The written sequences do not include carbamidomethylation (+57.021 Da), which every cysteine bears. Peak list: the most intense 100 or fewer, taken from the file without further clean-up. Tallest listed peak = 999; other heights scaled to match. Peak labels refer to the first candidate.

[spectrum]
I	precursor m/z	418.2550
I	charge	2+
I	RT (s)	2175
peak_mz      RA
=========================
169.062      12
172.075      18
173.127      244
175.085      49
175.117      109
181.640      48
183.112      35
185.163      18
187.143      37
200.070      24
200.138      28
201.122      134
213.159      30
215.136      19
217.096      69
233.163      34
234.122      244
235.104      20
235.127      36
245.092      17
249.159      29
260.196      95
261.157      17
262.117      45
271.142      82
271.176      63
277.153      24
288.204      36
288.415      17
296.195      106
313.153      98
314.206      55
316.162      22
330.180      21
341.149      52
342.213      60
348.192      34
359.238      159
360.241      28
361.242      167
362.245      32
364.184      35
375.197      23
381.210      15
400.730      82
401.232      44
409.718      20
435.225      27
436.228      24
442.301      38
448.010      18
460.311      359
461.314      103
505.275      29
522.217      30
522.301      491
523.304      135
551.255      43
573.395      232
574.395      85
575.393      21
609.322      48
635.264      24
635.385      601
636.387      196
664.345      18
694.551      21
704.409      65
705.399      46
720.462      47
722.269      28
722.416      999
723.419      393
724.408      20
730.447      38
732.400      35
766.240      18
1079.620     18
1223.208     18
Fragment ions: {"722.416": "y6", "635.385": "y5", "522.301": "y4", "723.419": "y6 M+1", "173.127": "a2", "636.387": "y5 M+1", "359.238": "y3", "523.304": "y4 M+1", "201.122": "b2", "175.117": "y1", "296.195": "b3-H2O", "704.409": "y6-H2O", "271.176": "y2-NH3", "342.213": "y3-NH3", "314.206": "b3", "288.204": "y2", "183.112": "b2-H2O", "364.184": "int(SLY)", "348.192": "int(LYA)", "249.159": "int(LY-CO)", "505.275": "y4-NH3", "360.241": "y3 M+1", "435.225": "int(SLYA)", "277.153": "int(LY)"}
Rank 1: ISLYALR
Assignment confidence: confident
Chemical formula: C39H66N10O10; Monoisotopic mass: 834.4963 Da; Backbone bonds with an ion: 6 of 6; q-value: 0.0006; Precursor neutral mass: 834.495 Da

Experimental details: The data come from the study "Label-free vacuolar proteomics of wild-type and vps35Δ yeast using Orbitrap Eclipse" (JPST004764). The sample was sourced from Saccharomyces cerevisiae. Recorded for this sample: strain: BY4741; material: isolated vacuoles; genotype: vps35 deletion; time: stationary phase. The peptides come from proteins digested with trypsin. Tandem mass spectra were obtained on Orbitrap Eclipse by means of HCD fragmentation.